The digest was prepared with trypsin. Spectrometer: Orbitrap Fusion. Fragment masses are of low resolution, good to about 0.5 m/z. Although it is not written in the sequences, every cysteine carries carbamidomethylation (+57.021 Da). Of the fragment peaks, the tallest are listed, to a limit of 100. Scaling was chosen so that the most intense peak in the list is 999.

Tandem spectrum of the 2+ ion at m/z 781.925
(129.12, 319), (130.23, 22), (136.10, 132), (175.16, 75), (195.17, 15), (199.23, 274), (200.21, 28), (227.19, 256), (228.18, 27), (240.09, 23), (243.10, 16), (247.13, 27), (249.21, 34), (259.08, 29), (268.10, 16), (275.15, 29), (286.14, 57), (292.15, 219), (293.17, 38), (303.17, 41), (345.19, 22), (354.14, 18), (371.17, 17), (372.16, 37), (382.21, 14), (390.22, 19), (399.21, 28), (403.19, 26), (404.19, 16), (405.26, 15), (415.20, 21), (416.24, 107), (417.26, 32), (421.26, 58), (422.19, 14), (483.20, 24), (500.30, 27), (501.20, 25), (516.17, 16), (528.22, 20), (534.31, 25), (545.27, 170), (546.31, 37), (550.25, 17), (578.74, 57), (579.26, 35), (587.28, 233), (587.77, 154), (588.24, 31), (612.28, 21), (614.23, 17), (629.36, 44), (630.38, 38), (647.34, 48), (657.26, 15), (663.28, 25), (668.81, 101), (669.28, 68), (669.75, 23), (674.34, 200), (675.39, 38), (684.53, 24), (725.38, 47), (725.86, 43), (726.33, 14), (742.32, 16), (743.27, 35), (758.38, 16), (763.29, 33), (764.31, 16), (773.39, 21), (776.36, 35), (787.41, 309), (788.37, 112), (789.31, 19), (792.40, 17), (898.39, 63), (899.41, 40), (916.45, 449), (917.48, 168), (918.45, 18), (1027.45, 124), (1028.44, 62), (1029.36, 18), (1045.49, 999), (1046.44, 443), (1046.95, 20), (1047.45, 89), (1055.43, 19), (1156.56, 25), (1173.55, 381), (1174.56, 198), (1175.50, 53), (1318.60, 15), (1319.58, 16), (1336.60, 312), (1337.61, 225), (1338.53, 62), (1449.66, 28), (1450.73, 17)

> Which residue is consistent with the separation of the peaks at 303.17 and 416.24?
The match is leucine or isoleucine (L/I): gap 113.07, residue mass 113.08.

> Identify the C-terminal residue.
R, arginine.

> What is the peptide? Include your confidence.
  ILYKEELEELQR - 99%

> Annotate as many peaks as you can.
y1 175.16
y2 303.17
y3 416.24
y4 545.27
y5 674.34
y6 787.41
y7 916.45
y8 1045.49
y9 1173.55
y9^2+ 587.28
y10 1336.60
y10^2+ 668.81
y11 1449.66
y11^2+ 725.38
b2 227.19
b3 390.22
b5 647.34
b6 776.36
y2-NH3 286.14
y3-NH3 399.21
y4-NH3 528.22
y7-H2O 898.39
y8-H2O 1027.45
y9-NH3 1156.56
b3-H2O 372.16
b4-H2O 500.30
b5-H2O 629.36
b6-H2O 758.38
a2 199.23
imm. Y 136.10
y3 iso1 417.26
y4 iso1 546.31
y5 iso1 675.39
y6 iso1 788.37
y7 iso1 917.48
y8 iso1 1046.44
y9 iso1 1174.56
y10 iso1 1337.61
y11 iso1 1450.73

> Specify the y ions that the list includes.
y1, y2, y3, y4, y5, y6, y7, y8, y9, y10 and y11.

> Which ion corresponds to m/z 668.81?
For m/z 668.81, the assignment is y10^2+: the last 10 residues (YKEELEELQR), charge 2+.

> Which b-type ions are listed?
b2, b3, b5 and b6.